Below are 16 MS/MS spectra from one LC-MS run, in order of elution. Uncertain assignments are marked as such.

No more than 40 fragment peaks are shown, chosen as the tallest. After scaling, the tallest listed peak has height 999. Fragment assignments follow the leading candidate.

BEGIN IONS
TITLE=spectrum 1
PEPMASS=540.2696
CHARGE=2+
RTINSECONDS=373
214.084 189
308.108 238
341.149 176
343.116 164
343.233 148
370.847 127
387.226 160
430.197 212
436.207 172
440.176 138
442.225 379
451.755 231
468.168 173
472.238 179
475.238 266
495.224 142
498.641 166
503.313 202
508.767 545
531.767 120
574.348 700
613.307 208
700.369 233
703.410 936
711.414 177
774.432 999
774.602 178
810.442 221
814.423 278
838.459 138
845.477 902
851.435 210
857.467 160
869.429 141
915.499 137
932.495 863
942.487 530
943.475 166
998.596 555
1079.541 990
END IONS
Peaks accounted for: 503.313 is y4, 574.348 is y5, 703.410 is y6, 774.432 is y7, 845.477 is y8, 932.495 is y9, 387.226 is y3-NH3, 869.429 is b9-CH4SO, 531.767 is precursor-NH3^2+
Proposed sequence: M(ox)SAAEAVKEK
Confidence: high, 99%
Cleavages seen: 6 of 9 | Measured neutral mass: 1078.525 Da

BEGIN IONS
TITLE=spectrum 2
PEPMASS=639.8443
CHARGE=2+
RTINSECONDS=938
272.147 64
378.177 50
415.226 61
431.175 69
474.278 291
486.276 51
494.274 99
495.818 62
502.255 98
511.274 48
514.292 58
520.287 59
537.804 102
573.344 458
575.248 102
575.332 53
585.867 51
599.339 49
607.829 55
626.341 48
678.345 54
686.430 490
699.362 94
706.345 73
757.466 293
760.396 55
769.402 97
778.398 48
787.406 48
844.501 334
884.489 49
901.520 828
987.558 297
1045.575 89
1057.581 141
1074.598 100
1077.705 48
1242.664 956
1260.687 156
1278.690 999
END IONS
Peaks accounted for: 706.345 is y6, 474.278 is b4, 573.344 is b5, 686.430 is b6, 575.248 is y5-H2O, 787.406 is y7-H2O, 884.489 is b8-H2O
Proposed sequence: FVRAVLSEDSR
Confidence: low, 55%
Could also be: none of these [low, 45%]
Measured neutral mass: 1277.674 Da

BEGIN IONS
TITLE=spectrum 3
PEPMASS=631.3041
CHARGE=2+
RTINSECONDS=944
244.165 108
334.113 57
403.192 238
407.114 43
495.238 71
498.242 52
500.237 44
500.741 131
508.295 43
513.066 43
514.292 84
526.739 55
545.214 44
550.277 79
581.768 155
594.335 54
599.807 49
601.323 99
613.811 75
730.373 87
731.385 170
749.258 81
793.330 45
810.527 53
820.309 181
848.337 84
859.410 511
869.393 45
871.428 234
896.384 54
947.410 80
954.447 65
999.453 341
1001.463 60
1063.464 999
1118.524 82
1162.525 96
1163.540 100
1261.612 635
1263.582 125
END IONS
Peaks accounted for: 244.165 is y2, 514.292 is y5, 601.323 is y6, 730.373 is y7, 859.410 is y8, 1063.464 is y10, 1162.525 is y11, 581.768 is y11^2+, 403.192 is b4, 947.410 is b9, 954.447 is b10-CH4SO
Proposed sequence: VVGM(ox)EESQAAPK
Confidence: high, 99%
Cleavages seen: 8 of 11 | Measured neutral mass: 1260.594 Da

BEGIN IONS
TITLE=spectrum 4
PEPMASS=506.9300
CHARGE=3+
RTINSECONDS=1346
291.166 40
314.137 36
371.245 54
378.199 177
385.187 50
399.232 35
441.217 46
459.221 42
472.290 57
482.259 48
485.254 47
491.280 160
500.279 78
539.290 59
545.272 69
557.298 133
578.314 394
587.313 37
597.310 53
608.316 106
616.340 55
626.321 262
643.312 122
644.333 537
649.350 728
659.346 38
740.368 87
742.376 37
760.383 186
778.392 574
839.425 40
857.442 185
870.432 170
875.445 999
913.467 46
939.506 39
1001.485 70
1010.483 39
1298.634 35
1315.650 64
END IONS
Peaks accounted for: 291.166 is y3, 378.199 is y4, 491.280 is y5, 578.314 is y6, 649.350 is y7, 778.392 is y8, 875.445 is y9, 399.232 is b5, 500.279 is b6, 557.298 is b7, 644.333 is b8, 870.432 is b10, 643.312 is b15^2+, 760.383 is y8-H2O, 857.442 is y9-H2O, 1001.485 is y11-H2O, 1315.650 is y15-H2O, 539.290 is b7-H2O, 626.321 is b8-H2O, 1010.483 is b12-H2O, 472.290 is a6, 616.340 is a8
Proposed sequence: GKGGVTGSPEASISGSK
Confidence: high, 99%
Cleavages seen: 11 of 16 | Measured neutral mass: 1517.768 Da

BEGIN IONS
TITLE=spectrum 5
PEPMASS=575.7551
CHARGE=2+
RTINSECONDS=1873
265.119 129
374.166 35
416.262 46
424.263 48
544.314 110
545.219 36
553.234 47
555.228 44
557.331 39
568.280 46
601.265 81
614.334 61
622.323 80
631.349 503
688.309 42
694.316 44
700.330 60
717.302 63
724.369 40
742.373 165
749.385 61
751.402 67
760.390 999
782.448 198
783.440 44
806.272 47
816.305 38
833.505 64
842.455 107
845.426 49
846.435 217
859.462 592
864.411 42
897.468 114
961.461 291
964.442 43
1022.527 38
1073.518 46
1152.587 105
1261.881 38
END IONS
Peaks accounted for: 749.385 is y6, 846.435 is y7, 961.461 is y8, 806.272 is b6, 557.331 is y5-CH4SO, 897.468 is y8-CH4SO
Proposed sequence: (ac)-M(ox)DPQEM(ox)VVK
Confidence: fairly high, 90%
Cleavages seen: 4 of 8 | Measured neutral mass: 1149.496 Da

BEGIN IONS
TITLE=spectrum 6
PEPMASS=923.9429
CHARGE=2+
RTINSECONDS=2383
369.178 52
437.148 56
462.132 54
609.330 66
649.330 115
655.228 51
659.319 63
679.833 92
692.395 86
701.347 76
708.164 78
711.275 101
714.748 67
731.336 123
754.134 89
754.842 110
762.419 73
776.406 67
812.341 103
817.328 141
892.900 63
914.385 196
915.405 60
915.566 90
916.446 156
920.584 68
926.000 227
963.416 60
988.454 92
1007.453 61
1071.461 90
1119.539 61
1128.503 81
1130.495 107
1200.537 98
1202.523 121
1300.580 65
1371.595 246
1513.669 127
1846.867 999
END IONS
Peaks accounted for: 731.336 is y7, 1071.461 is y11, 1128.503 is y12, 1300.580 is y14, 1371.595 is y15, 1513.669 is y17, 776.406 is b9, 988.454 is b11, 915.405 is precursor-NH3^2+
Proposed sequence: FVSAAATAGPDGAPEESGGR
Confidence: fairly high, 90%
Cleavages seen: 7 of 19 | Measured neutral mass: 1845.871 Da

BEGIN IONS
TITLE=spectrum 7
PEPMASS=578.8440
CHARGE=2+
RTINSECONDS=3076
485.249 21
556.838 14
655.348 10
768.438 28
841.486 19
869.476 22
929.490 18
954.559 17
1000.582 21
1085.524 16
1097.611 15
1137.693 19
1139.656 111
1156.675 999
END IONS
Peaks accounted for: 1000.582 is y10, 485.249 is b5, 655.348 is b7, 768.438 is b8, 869.476 is b9, 841.486 is y8-NH3, 1156.675 is precursor
Proposed sequence: RAAGEGLLTLR
Confidence: fairly high, 90%
Cleavages seen: 5 of 10 | Measured neutral mass: 1155.673 Da

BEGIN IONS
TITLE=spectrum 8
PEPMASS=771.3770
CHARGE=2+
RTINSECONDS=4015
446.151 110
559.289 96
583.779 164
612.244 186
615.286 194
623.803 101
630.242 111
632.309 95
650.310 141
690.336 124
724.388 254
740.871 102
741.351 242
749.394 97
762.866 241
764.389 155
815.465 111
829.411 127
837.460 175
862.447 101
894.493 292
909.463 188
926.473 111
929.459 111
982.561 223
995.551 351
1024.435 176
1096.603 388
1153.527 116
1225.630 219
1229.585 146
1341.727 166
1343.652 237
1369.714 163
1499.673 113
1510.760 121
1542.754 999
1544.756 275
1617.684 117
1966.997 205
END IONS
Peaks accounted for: 724.388 is y6, 894.493 is y8, 995.551 is y9, 1096.603 is y10, 1225.630 is y11, 446.151 is b4, 630.242 is b6-H2O, 762.866 is precursor-NH3^2+
Proposed sequence: DSNETTGLYSLSVR
Confidence: fairly high, 90%
Cleavages seen: 5 of 13 | Measured neutral mass: 1540.739 Da

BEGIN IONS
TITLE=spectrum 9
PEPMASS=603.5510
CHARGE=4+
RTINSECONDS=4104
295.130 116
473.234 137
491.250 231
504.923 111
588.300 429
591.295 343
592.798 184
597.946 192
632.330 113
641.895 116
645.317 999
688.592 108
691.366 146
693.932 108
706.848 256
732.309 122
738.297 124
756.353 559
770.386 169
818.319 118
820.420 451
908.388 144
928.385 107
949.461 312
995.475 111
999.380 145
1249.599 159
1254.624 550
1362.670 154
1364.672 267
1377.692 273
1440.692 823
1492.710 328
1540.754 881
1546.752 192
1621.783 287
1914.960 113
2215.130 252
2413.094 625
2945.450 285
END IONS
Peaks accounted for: 491.250 is y5, 588.300 is y6, 645.317 is y7, 949.461 is b8, 1254.624 is b11, 1440.692 is b12, 770.386 is b13^2+, 473.234 is y5-H2O, 756.353 is y8-NH3, 995.475 is y19-NH3^2+, 1621.783 is b14-NH3
Proposed sequence: YKLVDNTDPHAWVVQGPGGETK
Confidence: fairly high, 90%
Cleavages seen: 7 of 21 | Measured neutral mass: 2410.175 Da

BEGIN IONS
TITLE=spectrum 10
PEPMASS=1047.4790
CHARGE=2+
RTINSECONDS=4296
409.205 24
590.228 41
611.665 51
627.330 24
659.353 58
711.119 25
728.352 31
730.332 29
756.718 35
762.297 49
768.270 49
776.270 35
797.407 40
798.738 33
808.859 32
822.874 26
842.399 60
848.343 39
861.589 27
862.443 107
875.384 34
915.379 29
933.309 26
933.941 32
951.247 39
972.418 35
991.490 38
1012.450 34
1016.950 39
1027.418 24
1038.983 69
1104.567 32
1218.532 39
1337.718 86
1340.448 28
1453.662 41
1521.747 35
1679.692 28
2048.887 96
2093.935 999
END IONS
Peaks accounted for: 862.443 is y8, 991.490 is y9, 1104.567 is y10, 762.297 is b7, 875.384 is b8, 1038.983 is precursor-NH3^2+
Proposed sequence: NNESESTLDLEGFQNPTAK
Confidence: fairly high, 90%
Cleavages seen: 5 of 18 | Measured neutral mass: 2092.943 Da

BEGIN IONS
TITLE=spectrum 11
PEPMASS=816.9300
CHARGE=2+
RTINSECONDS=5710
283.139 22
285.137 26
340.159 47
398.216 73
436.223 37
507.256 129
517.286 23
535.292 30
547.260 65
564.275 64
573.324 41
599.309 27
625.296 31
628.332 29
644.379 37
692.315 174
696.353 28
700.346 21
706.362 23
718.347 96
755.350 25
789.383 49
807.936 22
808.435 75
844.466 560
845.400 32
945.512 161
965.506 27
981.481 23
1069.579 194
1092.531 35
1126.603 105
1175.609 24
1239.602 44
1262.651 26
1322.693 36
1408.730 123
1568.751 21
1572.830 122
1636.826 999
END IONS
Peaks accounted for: 844.466 is y8, 1069.579 is y11, 535.292 is y11^2+, 1126.603 is y12, 1408.730 is y15, 436.223 is b4, 507.256 is b5, 564.275 is b6, 718.347 is b8, 789.383 is b9, 696.353 is y15-NH3^2+, 700.346 is b8-H2O, 283.139 is internal PNA, 340.159 is internal PNAG
Proposed sequence: (pyro)-QLPNAGPGAPPALGFSR
Confidence: fairly high, 90%
Cleavages seen: 6 of 16 | Measured neutral mass: 1631.845 Da

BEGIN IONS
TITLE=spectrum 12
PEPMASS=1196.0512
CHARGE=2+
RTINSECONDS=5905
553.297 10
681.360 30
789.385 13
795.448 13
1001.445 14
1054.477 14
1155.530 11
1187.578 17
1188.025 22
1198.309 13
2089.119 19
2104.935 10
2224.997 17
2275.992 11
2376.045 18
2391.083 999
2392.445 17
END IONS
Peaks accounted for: 553.297 is y5, 681.360 is y6, 789.385 is b7, 1001.445 is y18-NH3^2+, 2391.083 is precursor
Proposed sequence: WVSTSVESM(ox)DWDSAIQTGFTK
Confidence: low, 60%
Could also be: none of these [low, 40%]
Measured neutral mass: 2390.088 Da

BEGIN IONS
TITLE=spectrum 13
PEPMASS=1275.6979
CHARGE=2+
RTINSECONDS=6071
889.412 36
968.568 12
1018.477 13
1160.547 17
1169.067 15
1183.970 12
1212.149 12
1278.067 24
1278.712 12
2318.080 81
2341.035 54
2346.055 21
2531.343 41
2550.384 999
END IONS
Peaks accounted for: 968.568 is y9-H2O, 2550.384 is precursor
Proposed sequence: VPEPGSIKVPDQGFIKFPEPGAIK
Confidence: low, 60%
Could also be: none of these [low, 40%]
Measured neutral mass: 2549.381 Da

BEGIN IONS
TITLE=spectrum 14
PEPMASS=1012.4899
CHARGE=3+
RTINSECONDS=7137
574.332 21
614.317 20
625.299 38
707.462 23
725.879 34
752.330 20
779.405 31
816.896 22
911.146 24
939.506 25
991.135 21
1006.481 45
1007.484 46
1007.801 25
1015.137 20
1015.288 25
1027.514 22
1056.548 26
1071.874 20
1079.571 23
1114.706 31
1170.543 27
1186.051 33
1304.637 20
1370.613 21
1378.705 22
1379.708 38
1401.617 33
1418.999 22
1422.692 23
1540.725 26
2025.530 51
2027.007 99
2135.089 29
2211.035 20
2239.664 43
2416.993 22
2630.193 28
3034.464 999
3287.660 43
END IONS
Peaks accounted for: 625.299 is y5, 1401.617 is y11, 1379.708 is b13, 725.879 is b14^2+, 1422.692 is b26-NH3^2+, 1006.481 is precursor-H2O^3+
Proposed sequence: DRATASHLSQALQAALQDYELQADTYR
Confidence: low, 60%
Could also be: none of these [low, 40%]
Measured neutral mass: 3034.448 Da

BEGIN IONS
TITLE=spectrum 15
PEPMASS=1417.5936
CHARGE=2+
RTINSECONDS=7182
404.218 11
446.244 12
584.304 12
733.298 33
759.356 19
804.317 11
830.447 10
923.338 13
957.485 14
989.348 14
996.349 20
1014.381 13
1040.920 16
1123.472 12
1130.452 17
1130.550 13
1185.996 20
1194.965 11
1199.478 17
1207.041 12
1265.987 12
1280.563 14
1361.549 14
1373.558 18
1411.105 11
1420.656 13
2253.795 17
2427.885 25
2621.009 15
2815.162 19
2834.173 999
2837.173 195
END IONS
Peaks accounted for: 733.298 is y7, 1199.478 is y11, 759.356 is b6, 2834.173 is precursor
Proposed sequence: LTYAYFAGGDAGDAFDGFDFGDDPSDK
Confidence: low, 60%
Could also be: none of these [low, 40%]
Measured neutral mass: 2833.173 Da

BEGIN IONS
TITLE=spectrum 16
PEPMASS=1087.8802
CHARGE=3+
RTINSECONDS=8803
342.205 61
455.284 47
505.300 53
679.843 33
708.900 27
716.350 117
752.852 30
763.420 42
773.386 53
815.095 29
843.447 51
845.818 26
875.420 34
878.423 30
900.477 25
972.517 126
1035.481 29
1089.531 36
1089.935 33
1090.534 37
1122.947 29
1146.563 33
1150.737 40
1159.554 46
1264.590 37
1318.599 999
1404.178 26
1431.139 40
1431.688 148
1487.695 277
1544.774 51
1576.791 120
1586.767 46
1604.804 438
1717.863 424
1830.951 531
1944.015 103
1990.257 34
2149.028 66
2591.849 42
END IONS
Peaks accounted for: 505.300 is y5, 878.423 is y8, 1318.599 is y12, 1431.688 is y13, 716.350 is y13^2+, 1544.774 is y14, 1404.178 is y25^2+, 342.205 is b3, 455.284 is b4, 843.447 is b7, 900.477 is b8, 1604.804 is b14, 1717.863 is b15, 1830.951 is b16, 1944.015 is b17, 1487.695 is b13-H2O, 1586.767 is b14-H2O, 1576.791 is a14
Proposed sequence: VLELPYQGEELSM(ox)VILLPDDIEDESTGLK
Confidence: fairly high, 90%
Cleavages seen: 10 of 28 | Measured neutral mass: 3260.619 Da

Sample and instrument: The sample material stems from Homo sapiens. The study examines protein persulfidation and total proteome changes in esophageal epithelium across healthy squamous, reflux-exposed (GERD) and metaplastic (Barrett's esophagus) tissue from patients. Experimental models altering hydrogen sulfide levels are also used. The sample: material: esophageal biopsy. Proteolysis: trypsin. MS/MS acquired on timsTOF Pro 2.